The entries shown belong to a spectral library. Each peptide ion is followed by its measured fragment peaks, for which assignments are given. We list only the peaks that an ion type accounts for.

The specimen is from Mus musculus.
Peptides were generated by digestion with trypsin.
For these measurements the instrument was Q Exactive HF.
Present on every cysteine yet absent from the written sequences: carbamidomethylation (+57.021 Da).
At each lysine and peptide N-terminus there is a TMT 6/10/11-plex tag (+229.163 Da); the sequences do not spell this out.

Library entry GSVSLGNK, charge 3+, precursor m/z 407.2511
#1 mz 172.072 abund 3.1 [internal GN]
#2 mz 230.170 abund 100.0 [cleaved tag]
#3 mz 259.197 abund 2.3 [a1]
#4 mz 287.192 abund 12.2 [b1]
#5 mz 346.229 abund 19.0 [a2]
#6 mz 356.213 abund 4.6 [b2-18]
#7 mz 359.249 abund 2.1 [y1-17]
#8 mz 374.224 abund 57.8 [b2]
#9 mz 376.276 abund 61.0 [y1]
#10 mz 445.297 abund 40.7 [a3]
#11 mz 455.281 abund 3.1 [b3-18]
#12 mz 473.292 abund 69.1 [b3]
#13 mz 490.319 abund 23.0 [y2]
#14 mz 530.314 abund 14.0 [y3-17]
#15 mz 532.329 abund 22.8 [a4]
#16 mz 542.314 abund 56.1 [b4-18]
#17 mz 547.340 abund 53.5 [y3]
#18 mz 560.324 abund 64.6 [b4]
#19 mz 660.424 abund 4.1 [y4]
#20 mz 730.431 abund 2.4 [b6]
Probability: 99%

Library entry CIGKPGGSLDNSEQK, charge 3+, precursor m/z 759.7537
#1 mz 230.170 abund 100.0 [cleaved tag]
#2 mz 362.206 abund 6.4 [a1]
#3 mz 376.275 abund 23.5 [y1]
#4 mz 390.200 abund 14.4 [b1]
#5 mz 459.285 abund 6.5 [b4^2+]
#6 mz 475.290 abund 3.1 [a2]
#7 mz 487.308 abund 2.8 [y2-17]
#8 mz 503.286 abund 3.4 [b2]
#9 mz 504.334 abund 6.7 [y2]
#10 mz 527.246 abund 1.9 [internal PGGSLD]
#11 mz 560.306 abund 3.3 [b3]
#12 mz 608.349 abund 3.5 [b8^2+]
#13 mz 633.376 abund 2.8 [y3]
#14 mz 664.892 abund 2.2 [b9^2+]
#15 mz 720.408 abund 3.9 [y4]
#16 mz 722.404 abund 6.3 [b10^2+]
#17 mz 779.426 abund 3.1 [b11^2+]
#18 mz 834.450 abund 5.4 [y5]
#19 mz 889.569 abund 2.6 [a4]
#20 mz 917.564 abund 3.0 [b4]
#21 mz 949.479 abund 2.9 [y6]
#22 mz 1360.684 abund 4.0 [y11]
Probability: 99%

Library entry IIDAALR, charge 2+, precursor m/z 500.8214
#1 mz 157.108 abund 3.5 [y1-18]
#2 mz 157.134 abund 9.5 [internal AL-28]
#3 mz 158.093 abund 25.2 [y1-17]
#4 mz 175.119 abund 87.9 [y1]
#5 mz 185.129 abund 8.3 [internal AL]
#6 mz 187.071 abund 3.0 [internal DA]
#7 mz 229.119 abund 6.2 [internal ID]
#8 mz 230.170 abund 98.5 [cleaved tag]
#9 mz 256.165 abund 3.9 [internal AAL]
#10 mz 258.108 abund 9.5 [internal DAA]
#11 mz 271.176 abund 22.1 [y2-17]
#12 mz 288.203 abund 5.0 [y2]
#13 mz 300.155 abund 11.0 [internal IDA]
#14 mz 315.259 abund 33.9 [a1]
#15 mz 342.213 abund 6.0 [y3-17]
#16 mz 343.254 abund 41.9 [b1]
#17 mz 359.240 abund 3.8 [y3]
#18 mz 371.192 abund 12.3 [internal IDAA]
#19 mz 413.251 abund 5.6 [y4-17]
#20 mz 428.343 abund 3.5 [a2]
#21 mz 430.277 abund 100.0 [y4]
#22 mz 456.338 abund 14.2 [b2]
#23 mz 545.304 abund 9.8 [y5]
#24 mz 571.365 abund 95.2 [b3]
#25 mz 614.408 abund 4.5 [a4]
#26 mz 642.402 abund 65.6 [b4]
#27 mz 658.389 abund 15.0 [y6]
#28 mz 685.445 abund 9.3 [a5]
#29 mz 713.439 abund 38.7 [b5]
Probability: 99%

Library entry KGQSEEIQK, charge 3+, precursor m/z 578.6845
#1 mz 230.170 abund 100.0 [cleaved tag]
#2 mz 376.276 abund 34.7 [y1]
#3 mz 386.758 abund 7.2 [b3^2+]
#4 mz 430.274 abund 4.3 [b4^2+]
#5 mz 486.324 abund 3.9 [y2-18]
#6 mz 487.308 abund 5.9 [y2-17]
#7 mz 494.796 abund 17.2 [b5^2+]
#8 mz 504.335 abund 13.3 [y2]
#9 mz 537.288 abund 2.3 [y7-17^2+]
#10 mz 559.317 abund 30.2 [b6^2+]
#11 mz 572.679 abund 3.9 [p-18^3+]
#12 mz 615.859 abund 2.0 [b7^2+]
#13 mz 617.418 abund 7.3 [y3]
#14 mz 679.887 abund 4.0 [b8^2+]
#15 mz 746.461 abund 5.6 [y4]
#16 mz 772.509 abund 2.3 [b3]
#17 mz 962.537 abund 2.0 [y6]
#18 mz 988.585 abund 2.1 [b5]
#19 mz 1089.632 abund 4.8 [a6]
#20 mz 1117.629 abund 7.5 [b6]
#21 mz 1147.617 abund 3.7 [y8]
Probability: 99%